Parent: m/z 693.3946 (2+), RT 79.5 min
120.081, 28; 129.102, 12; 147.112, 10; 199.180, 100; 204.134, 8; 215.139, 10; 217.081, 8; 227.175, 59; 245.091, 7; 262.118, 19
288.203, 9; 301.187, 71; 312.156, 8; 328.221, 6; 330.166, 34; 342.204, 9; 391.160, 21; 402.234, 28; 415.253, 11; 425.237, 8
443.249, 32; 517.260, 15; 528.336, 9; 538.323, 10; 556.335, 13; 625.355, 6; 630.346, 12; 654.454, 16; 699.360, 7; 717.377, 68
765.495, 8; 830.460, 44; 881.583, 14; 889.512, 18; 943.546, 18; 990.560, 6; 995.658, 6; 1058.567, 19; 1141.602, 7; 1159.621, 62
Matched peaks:
y1: 147.112
y2: 204.134
y3: 301.187
y4: 402.234
y5: 517.260
y6: 630.346
y7: 717.377
y8: 830.460
y9: 943.546
y10: 1058.567
y11: 1159.621
b2: 227.175
b3: 328.221
b4: 443.249
b5: 556.335
y1-H2O: 129.102
y7-H2O: 699.360
y11-H2O: 1141.602
b4-H2O: 425.237
b5-H2O: 538.323
a2: 199.180
a4: 415.253
a5: 528.336
int(LT): 215.139
int(TD): 217.081
int(LTD-H2O): 312.156
int(LTD): 330.166
int(DLI): 342.204
Sequences that fit:
* ILTDLISLDTPGK (90%)
Precursor mass error: -4.8 ppm
Bond coverage: 11 of 12
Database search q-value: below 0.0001
Protein's organism: Nasonia vitripennis
Stretches of unproven order: none

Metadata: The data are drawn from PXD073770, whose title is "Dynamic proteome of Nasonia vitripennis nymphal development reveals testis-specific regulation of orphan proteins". The sample was prepared from Nasonia vitripennis. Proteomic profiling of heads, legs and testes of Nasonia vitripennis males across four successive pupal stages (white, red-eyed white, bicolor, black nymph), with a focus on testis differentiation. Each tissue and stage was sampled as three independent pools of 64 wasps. Proteins were proteolysed with trypsin. Acquired on Q Exactive HF.